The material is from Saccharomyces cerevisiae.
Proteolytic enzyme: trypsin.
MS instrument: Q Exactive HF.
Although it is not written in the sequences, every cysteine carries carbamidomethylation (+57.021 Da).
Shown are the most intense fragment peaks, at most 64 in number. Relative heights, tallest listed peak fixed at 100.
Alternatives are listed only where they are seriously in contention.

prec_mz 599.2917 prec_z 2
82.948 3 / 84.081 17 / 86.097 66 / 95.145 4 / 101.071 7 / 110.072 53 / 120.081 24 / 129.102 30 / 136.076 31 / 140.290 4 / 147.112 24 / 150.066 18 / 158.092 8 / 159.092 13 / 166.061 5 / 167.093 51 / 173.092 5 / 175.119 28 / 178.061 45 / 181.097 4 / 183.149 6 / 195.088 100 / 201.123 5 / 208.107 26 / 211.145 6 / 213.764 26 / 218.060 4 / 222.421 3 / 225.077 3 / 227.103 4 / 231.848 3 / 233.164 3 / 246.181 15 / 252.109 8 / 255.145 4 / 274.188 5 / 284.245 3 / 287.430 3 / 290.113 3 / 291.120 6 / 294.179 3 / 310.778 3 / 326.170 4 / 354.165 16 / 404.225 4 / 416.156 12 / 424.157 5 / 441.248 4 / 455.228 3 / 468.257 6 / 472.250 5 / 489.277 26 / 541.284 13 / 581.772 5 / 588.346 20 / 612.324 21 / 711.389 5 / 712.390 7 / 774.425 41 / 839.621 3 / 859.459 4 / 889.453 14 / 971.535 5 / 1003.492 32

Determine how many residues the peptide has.
Its length is 10 residues.

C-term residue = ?
That is arginine (R).

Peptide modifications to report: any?
Nope.

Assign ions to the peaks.
175.119 (y1+), 274.188 (y2+), 489.277 (y4+), 588.346 (y5+), 774.425 (y6+), 889.453 (y7+), 1003.492 (y8+), 195.088 (b2+), 424.157 (b4+), 158.092 (y1-NH3+), 472.250 (y4-NH3+), 291.120 (b3-H2O+), 167.093 (a2+), 252.109 (HN internal), 416.156 (NDW internal), 101.071 (immonium Q), 110.072 (immonium H), 159.092 (immonium W)

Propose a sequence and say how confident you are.
GHNDWVSQVR
Assignment confidence: near certain

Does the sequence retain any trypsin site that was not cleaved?
None present.

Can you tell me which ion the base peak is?
Peak at m/z 195.088, assigned b2+: the first 2 residues (GH), charge 1+.

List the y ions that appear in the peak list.
y1, y2, y4, y5, y6, y7 and y8.

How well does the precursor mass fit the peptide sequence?
That is an error of +0.1 ppm, since the calculated m/z is 599.2916.